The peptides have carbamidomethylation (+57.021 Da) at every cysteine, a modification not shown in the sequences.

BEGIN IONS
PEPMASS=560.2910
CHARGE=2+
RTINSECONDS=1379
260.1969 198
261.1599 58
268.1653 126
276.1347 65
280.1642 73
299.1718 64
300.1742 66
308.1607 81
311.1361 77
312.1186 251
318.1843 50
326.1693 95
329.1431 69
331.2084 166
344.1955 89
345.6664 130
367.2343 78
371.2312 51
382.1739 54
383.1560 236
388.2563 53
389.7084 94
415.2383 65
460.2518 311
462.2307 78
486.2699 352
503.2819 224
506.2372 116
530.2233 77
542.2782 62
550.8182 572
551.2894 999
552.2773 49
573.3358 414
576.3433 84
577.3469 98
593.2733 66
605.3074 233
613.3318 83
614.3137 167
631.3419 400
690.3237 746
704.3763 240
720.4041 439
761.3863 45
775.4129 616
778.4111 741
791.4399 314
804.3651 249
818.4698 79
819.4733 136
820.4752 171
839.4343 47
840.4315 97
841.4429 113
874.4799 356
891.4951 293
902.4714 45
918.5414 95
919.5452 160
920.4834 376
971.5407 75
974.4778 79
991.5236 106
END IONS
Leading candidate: QAEAFLEVGR
Confidence: high, 99%
Monoisotopic mass: 1118.5720 Da | Organism: Myxococcus xanthus
Labelled peaks: b3-H2O 311.1361; b3-NH3 312.1186; b3 329.1431; y3 331.2084; b4-H2O 382.1739; b4-NH3 383.1560; y4 460.2518; b5-NH3 530.2233; prec-H2O++ 551.2894; y5 573.3358; y6 720.4041; y7 791.4399; y8-H2O 902.4714; y8 920.4834; y9 991.5236
Likely co-fragmented peptide: FGLNPMASER, 2+, precursor 561.27. Ions: y4 462.2307; y5 593.2733; y6 690.3237; y7 804.3651; y9 974.4778

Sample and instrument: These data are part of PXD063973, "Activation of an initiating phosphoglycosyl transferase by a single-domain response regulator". The sample was sourced from Myxococcus xanthus DK 1622. Recorded for this sample: strain: DK1622 background; material: cells. For digestion, trypsin was used. Data were collected with HCD fragmentation on Orbitrap Exploris 480.